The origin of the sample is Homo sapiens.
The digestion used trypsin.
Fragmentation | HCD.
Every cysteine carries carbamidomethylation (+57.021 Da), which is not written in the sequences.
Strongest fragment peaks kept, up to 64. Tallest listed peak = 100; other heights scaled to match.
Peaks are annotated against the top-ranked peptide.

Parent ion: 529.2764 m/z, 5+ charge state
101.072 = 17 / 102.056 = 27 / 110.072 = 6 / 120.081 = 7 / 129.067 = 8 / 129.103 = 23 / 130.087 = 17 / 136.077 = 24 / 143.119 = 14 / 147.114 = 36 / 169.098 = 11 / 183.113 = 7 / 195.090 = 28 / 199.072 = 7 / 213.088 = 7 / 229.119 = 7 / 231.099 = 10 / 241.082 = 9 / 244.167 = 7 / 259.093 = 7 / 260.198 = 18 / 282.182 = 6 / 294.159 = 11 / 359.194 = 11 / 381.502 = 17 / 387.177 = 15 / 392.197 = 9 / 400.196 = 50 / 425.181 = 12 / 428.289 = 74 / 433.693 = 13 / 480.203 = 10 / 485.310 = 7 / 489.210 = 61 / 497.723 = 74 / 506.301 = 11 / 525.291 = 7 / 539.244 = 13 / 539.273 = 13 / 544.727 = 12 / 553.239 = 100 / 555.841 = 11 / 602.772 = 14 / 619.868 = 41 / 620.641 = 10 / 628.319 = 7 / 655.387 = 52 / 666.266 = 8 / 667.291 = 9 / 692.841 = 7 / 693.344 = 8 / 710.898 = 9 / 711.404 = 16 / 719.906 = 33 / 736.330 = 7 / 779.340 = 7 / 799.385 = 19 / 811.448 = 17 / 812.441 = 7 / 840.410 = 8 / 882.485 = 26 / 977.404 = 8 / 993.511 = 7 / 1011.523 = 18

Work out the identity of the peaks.
y(1) 147.114, y(2) 260.198, y(4) 428.289, y(9)²⁺ 506.301, y(10)²⁺ 555.841, y(12)²⁺ 619.868, y(13)²⁺ 655.387, y(14)²⁺ 719.906, b(2) 195.090, b(3) 294.159, b(8)²⁺ 425.181, b(9) 977.404, b(9)²⁺ 489.210, b(10)²⁺ 553.239, b(11)²⁺ 602.772, b(12)²⁺ 667.291, y(1)-H2O 129.103, y(1)-NH3 130.087, y(14)-H2O²⁺ 710.898, y(14)-NH3²⁺ 711.404, b(9)-H2O²⁺ 480.203, b(10)-NH3²⁺ 544.727, AG internal 129.067, PA internal 169.098, DP internal 213.088, VE internal 229.119, PAI internal 282.182, immonium Q 101.072, immonium E 102.056, immonium H 110.072

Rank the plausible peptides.
GHVSSHDEQQVEAGAVQLRADPAIK - confident

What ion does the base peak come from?
The peak at m/z 553.239 belongs to b(10)²⁺, i.e. the first 10 residues (GHVSSHDEQQ), charge 2+.